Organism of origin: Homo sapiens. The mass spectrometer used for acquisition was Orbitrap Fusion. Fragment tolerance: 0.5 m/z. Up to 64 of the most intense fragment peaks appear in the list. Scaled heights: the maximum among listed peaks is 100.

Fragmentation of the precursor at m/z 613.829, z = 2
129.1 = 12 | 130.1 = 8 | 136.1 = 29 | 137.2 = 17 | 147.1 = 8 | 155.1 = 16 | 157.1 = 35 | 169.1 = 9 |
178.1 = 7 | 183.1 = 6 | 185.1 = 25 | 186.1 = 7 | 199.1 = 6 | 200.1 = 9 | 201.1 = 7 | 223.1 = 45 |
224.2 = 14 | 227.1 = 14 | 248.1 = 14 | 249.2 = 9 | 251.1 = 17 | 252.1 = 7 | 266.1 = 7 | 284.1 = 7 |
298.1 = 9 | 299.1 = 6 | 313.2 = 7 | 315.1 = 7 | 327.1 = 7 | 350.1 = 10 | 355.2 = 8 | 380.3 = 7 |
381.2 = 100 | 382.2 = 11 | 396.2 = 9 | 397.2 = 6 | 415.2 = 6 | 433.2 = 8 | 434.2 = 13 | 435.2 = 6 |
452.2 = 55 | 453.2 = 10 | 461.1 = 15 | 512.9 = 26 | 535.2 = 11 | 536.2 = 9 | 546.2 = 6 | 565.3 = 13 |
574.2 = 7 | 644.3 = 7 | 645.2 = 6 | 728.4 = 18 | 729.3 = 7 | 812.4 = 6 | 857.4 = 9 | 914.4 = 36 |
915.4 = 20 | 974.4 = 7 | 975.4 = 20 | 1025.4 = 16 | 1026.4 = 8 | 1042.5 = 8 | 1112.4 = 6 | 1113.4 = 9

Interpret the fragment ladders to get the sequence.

The 2+ precursor ion, m/z 613.829, has neutral mass 1225.643 Da.

y series, reading in from the C-terminus, initial value water plus a proton (19.018):
y(n) 155.1: +136.1 = a gap of unknown composition
y(n) 284.1: +129.0 = E
y(n) 381.2: +97.1 = P
y(n) 452.2: +71.0 = A
y(n) 565.3: +113.1 = L/I
y(n) 728.4: +163.1 = Y
y(n) 857.4: +129.0 = E
y(n) 914.4: +57.0 = G
y(n) 1042.5: +128.1 = K/Q
y(n) 1113.4: +70.9 = A
Gap from the last y ion to MH+: 113.3 = L/I

b series | from N-terminus | start H+ (1.007):
b2 185.1: +184.1 = maybe A + L/I, or P + S; order not shown
b3 313.2: +128.1 = K/Q

From these steps alone: LA(K/Q)GEYLAPE[136.1 Da]. Mass does not tell L from I, so L stands for either.

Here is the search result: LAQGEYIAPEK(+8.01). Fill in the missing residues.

136.1 Da is K(+8.01), whose residues add up to 136.109.
Calculated mass 1225.643 Da; observed 1225.643 Da.

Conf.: high, 99%
Fragment matches: y_1 +K(+8.01) = 155.1; y_2 +E = 284.1; y_3 +P = 381.2; y_4 +A = 452.2; y_5 +I = 565.3; y_6 +Y = 728.4; y_7 +E = 857.4; y_8 +G = 914.4; y_9 +Q = 1042.5; y_10 +A = 1113.4; b_2 +LA = 185.1; b_3 +Q = 313.2; y_2-18 = 266.1; y_4-18 = 434.2; y_9-18^2 = 512.9; b_6-18 = 644.3; a_2 = 157.1; Imm-Y = 136.1; y_3+i = 382.2; y_4+i = 453.2; y_6+i = 729.3; y_8+i = 915.4